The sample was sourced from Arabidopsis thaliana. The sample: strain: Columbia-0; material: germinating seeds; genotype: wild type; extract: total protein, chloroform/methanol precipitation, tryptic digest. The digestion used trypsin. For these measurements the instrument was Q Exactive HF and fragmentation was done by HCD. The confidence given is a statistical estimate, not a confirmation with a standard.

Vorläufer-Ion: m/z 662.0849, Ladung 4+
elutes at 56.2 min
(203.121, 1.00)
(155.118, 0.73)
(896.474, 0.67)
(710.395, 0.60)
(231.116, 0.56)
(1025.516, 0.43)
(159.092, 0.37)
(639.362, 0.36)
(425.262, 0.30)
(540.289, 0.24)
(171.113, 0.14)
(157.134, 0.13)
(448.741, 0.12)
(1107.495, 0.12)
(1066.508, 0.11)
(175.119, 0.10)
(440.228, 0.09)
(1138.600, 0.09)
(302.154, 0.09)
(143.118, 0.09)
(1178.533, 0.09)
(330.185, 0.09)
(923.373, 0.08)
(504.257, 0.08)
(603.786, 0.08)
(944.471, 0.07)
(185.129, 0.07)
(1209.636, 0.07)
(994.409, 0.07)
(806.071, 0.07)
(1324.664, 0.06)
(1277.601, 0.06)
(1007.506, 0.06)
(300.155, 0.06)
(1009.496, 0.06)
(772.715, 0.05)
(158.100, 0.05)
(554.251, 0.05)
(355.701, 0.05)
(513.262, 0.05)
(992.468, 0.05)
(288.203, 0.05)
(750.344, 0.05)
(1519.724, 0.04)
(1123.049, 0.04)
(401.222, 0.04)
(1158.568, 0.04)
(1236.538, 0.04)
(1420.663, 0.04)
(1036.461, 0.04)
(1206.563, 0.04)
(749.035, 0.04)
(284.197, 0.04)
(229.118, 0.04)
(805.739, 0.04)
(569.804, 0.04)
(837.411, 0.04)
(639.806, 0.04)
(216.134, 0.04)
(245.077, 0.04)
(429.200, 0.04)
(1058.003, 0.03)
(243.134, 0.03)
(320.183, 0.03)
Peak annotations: int VA-CO 143.118 | int AI-CO 157.134 | W immonium 159.092 | int VA 171.113 | y1 175.119 | int AI 185.129 | a2 203.121 | int SK 216.134 | int ID 229.118 | b2 231.116 | int LE 243.134 | int DE 245.077 | int VAI 284.197 | y2 288.203 | int AID 300.155 | int MVA 302.154 | y5++ 320.183 | b3 330.185 | y6++ 355.701 | b4 401.222 | y3 425.262 | int AIDE 429.200 | y7-NH3++ 440.228 | y7++ 448.741 | y8-H2O++ 504.257 | y8++ 513.262 | y4 540.289 | y9++ 569.804 | y5 639.362 | y6 710.395 | y19+++ 749.035 | y20+++ 772.715 | y21+++ 805.739 | y21+++ M+1 806.071 | y7 896.474 | y16++ 944.471 | y8-H2O 1007.506 | y8 1025.516 | y18-NH3++ 1058.003 | y18++ 1066.508 | y19++ 1123.049 | y9 1138.600 | y20++ 1158.568 | y10 1209.636 | y11 1324.664
Call: VMVAIDESKNSFDALEWAVDHLR (confidence 0.99)
Mods: none; Molecular formula: C117H181N31O37S; Calculated mass: 2644.2955 Da; Precursor mass error: +5.6 ppm; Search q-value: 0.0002; Observed mass: 2644.310 Da; Order taken from the database: V1-M2, D6-E7, S8-F12